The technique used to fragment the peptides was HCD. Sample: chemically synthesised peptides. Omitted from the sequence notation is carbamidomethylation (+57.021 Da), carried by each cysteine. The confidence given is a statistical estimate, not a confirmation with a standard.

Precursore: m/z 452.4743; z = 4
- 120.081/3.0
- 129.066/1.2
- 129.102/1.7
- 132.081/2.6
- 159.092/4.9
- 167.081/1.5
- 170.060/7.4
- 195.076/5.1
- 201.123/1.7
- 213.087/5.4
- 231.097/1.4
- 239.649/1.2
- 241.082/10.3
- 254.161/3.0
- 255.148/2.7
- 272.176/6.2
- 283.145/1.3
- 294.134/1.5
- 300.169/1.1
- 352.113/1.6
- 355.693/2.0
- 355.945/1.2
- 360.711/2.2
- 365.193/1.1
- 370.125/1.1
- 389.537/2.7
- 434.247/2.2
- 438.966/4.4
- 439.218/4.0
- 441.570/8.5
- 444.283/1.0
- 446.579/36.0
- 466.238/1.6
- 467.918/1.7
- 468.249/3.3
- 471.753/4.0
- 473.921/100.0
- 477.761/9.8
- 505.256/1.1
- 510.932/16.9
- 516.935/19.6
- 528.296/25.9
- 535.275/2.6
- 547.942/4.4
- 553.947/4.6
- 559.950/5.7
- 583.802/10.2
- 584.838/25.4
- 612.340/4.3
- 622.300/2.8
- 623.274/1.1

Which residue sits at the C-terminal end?
Arginine [R].

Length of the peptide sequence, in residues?
It contains 14 residues.

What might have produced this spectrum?
EEEPRPDSFLERFR
Confidence: 99%

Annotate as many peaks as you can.
473.921 y_11+++ | 516.935 y_12+++ | 241.082 b_2-H2O | 583.802 y_9++ | 477.761 y_7++ | 441.570 y_10+++ | 559.950 y_13+++ | 213.087 int. PD | 254.161 int. PR | 120.081 imm. F | 389.537 y_9+++ | 535.275 y_8++ | 360.711 y_5++ | 434.247 y_6++ | 355.693 y_11++++ | 466.238 int. PRPD | 231.097 a_2 | 239.649 y_3++ | 355.945 y_11++++ isotope | 623.274 b_5-H2O | 370.125 b_3-H2O